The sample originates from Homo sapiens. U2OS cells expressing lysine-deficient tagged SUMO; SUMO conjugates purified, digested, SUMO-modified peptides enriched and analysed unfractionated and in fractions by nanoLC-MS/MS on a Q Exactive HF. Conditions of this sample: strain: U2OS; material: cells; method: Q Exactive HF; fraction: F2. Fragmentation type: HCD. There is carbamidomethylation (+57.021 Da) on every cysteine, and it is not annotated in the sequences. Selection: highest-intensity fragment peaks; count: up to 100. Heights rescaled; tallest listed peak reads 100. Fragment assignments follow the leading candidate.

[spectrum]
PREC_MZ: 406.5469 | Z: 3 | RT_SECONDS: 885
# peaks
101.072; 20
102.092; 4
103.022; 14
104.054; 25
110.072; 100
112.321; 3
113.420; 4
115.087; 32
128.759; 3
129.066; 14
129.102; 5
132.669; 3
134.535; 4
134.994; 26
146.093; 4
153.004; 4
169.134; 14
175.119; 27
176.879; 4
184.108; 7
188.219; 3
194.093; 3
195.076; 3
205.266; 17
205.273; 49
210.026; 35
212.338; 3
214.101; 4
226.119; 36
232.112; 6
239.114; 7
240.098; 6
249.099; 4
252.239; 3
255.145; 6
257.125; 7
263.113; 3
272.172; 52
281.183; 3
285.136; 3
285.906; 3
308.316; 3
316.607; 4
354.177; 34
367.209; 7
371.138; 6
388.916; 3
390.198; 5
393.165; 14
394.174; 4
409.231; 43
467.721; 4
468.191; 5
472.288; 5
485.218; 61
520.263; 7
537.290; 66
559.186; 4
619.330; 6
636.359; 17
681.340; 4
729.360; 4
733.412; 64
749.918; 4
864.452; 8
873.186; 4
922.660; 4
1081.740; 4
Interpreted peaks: 110.072 [immonium H]; 537.290 [y4]; 733.412 [y6]; 485.218 [b4]; 272.172 [y2]; 409.231 [y3]; 226.119 [b2]; 354.177 [b3]; 175.119 [y1]; 104.054 [immonium M]; 101.072 [immonium Q]; 636.359 [y5]; 864.452 [y7]; 520.263 [y4-NH3]; 257.125 [internal QQ]; 367.209 [y6++]; 619.330 [y5-NH3]; 255.145 [y2-NH3]; 468.191 [b4-NH3]; 681.340 [b6]
Proposed peptide: PQQMPVQHPR (99%)
Modified residues: none
Monoisotopic mass: 1216.6135 Da
Share of listed intensity explained: 62%
Backbone bonds with an ion: 8 of 9
Protein match: Transcription factor Jun (JUN, P05412)
Residues the ladder does not order: P1-Q2